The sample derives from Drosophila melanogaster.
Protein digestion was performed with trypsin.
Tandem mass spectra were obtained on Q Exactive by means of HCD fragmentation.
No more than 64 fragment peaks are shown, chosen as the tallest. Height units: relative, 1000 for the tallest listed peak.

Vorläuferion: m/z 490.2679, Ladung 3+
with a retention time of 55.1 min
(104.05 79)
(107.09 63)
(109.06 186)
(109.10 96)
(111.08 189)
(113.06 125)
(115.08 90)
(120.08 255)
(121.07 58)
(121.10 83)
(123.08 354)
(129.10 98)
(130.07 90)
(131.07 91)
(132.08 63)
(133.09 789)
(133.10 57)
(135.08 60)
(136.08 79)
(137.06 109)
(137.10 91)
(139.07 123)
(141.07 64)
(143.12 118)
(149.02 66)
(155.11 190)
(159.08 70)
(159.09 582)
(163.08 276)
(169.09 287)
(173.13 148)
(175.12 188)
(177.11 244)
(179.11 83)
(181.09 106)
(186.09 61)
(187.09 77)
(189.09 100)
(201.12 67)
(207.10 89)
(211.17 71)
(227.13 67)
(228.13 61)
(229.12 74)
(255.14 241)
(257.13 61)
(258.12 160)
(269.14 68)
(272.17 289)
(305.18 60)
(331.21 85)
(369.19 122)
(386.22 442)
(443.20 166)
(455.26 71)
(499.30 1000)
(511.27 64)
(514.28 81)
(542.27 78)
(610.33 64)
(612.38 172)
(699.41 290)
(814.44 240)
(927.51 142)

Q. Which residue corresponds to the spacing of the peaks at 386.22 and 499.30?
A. Subtraction gives 113.08, which matches the residue mass of leucine or isoleucine (L/I) (113.08).

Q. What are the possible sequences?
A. GGAWAVLDSLINPR - almost certain, 99%

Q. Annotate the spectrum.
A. 159.09 [immonium W] | 173.13 [internal-SL-CO] | 175.12 [y1] | 186.09 [b3] | 201.12 [internal-SL] | 228.13 [internal-IN] | 229.12 [internal-LD] | 255.14 [y2-NH3] | 258.12 [internal-AW] | 272.17 [y2] | 369.19 [y3-NH3] | 386.22 [y3] | 443.20 [b5] | 455.26 [y8-H2O^2+] | 499.30 [y4] | 514.28 [a6] | 542.27 [b6] | 612.38 [y5] | 699.41 [y6] | 814.44 [y7] | 927.51 [y8]

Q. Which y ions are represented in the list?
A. y1, y2, y3, y4, y5, y6, y7 and y8.

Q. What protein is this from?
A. Acetyl-CoA carboxylase, isoform A (Acc, A1Z784), residues 2221 to 2234.

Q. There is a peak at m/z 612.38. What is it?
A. At m/z 612.38 the ion is y5, which denotes the last 5 residues (LINPR), charge 1+.